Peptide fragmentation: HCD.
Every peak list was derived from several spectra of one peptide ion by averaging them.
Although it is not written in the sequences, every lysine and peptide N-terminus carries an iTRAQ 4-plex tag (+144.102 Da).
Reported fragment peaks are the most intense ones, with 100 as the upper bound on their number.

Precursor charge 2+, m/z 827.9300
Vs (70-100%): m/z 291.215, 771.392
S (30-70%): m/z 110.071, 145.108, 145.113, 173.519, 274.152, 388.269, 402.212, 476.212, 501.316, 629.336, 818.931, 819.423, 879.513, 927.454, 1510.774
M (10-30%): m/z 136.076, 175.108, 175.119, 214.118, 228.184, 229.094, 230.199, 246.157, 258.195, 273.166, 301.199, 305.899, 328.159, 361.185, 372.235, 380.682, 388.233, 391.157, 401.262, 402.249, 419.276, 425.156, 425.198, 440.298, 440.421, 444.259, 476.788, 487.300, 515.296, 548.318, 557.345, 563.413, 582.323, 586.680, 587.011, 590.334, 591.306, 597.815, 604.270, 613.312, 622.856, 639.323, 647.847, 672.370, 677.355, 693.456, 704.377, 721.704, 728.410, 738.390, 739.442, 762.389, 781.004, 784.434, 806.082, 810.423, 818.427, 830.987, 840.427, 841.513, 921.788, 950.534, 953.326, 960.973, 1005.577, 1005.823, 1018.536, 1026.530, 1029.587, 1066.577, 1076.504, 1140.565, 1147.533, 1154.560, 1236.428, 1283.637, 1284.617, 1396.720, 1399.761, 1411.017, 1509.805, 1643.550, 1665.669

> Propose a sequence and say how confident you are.
EQLNVSYEEQK (almost certain)

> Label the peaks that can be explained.
291.215 y1; 145.108 tag ion; 927.454 y6; 819.423 p-NH3 2+; 402.212 b2; 629.336 b4; 818.931 p-H2O 2+; 274.152 b1; 136.076 Y immonium; 515.296 b3; 1140.565 y8; 402.249 y2-NH3; 419.276 y2; 548.318 y3; 246.157 a1; 728.410 b5; 840.427 y5; 677.355 y4; 401.262 y2-H2O; 487.300 a3; 1026.530 y7

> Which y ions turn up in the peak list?
y1, y2, y3, y4, y5, y6, y7 and y8.